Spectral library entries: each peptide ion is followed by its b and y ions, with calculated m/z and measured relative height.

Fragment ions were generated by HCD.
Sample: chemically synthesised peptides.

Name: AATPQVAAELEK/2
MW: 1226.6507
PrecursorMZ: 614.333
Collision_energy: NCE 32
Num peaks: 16
143.081 14 b2
147.113 7 y1
244.129 13 b3
276.155 5 y2
389.239 6 y3
444.245 2 y8++
492.772 100 y9++
518.282 5 y4
543.295 14 y10++
568.309 2 b6
589.319 10 y5
660.356 28 y6
759.425 37 y7
887.483 15 y8
984.536 43 y9
1085.584 3 y10

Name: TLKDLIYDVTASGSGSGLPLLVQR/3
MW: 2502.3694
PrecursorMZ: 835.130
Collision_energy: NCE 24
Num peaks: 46
175.119 4 y1
215.139 2 b2
303.178 16 y2
363.237 26 y6++
402.246 14 y3
419.779 2 y7++
458.261 1 b4
481.763 4 b8++
515.330 9 y4
531.297 4 b9++
571.345 5 b5
581.821 7 b10++
592.343 2 y12++
617.340 2 b11++
628.414 2 y5
635.859 3 y13++
660.856 4 b12++
671.378 3 y14++
684.429 13 b6
689.367 2 b13++
721.902 4 y15++
725.467 100 y6
732.883 3 b14++
761.393 2 b15++
804.909 3 b16++
833.420 6 b17++
838.551 8 y7
847.492 7 b7
889.962 7 b18++
895.572 23 y8
910.481 1 y18++
962.519 7 b8
982.604 13 y9
995.031 1 b20++
1039.626 18 y10
1061.588 9 b9
1126.658 9 y11
1162.635 3 b10
1183.679 11 y12
1233.672 3 b11
1270.711 9 y13
1320.705 2 b12
1341.749 3 y14
1442.796 2 y15
1665.833 1 b17
1778.917 3 b18

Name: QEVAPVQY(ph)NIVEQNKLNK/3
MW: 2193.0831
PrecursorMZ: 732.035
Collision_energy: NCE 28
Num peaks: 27
147.113 6 y1
258.108 18 b2
261.156 10 y2
357.177 13 b3
374.240 6 y3
428.214 4 b4
437.243 2 y7++
486.777 8 y8++
502.335 2 y4
600.341 2 y10++
616.378 5 y5
721.856 2 y11++
744.436 8 y6
752.394 1 b7
785.885 9 y12++
835.419 12 y13++
873.479 25 y7
883.945 100 y14++
910.933 5 b15++
919.464 38 y15++
968.998 14 y16++
972.547 21 y8
1024.496 1 b17++
1085.631 2 y9
1109.466 2 b9
1199.674 4 y10
1442.704 3 y11

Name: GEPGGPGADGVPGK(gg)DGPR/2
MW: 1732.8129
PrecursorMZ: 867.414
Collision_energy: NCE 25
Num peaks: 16
329.193 5 y3
341.146 1 b4
398.167 2 b5
444.220 1 y4
552.241 5 b7
623.278 2 b8
668.834 9 y13++
697.345 5 y14++
738.305 1 b9
774.382 100 y16++
840.432 25 y7
894.395 8 b11
996.522 6 y9
1111.549 5 y10
1336.660 2 y13
1405.634 1 b15

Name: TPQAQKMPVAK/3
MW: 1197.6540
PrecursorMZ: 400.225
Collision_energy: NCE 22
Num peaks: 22
147.113 5 y1
199.108 7 b2
207.639 9 y4++
218.150 7 y2
273.159 5 y5++
317.218 2 y3
327.682 4 b6++
337.207 2 y6++
393.202 7 b7++
398.203 2 b4
414.271 53 y4
436.755 9 y8++
491.263 2 b9++
500.784 22 y9++
526.262 5 b5
526.781 2 b10++
545.312 9 y5
549.310 100 y10++
654.357 13 b6
673.407 4 y6
785.397 2 b7
872.502 4 y8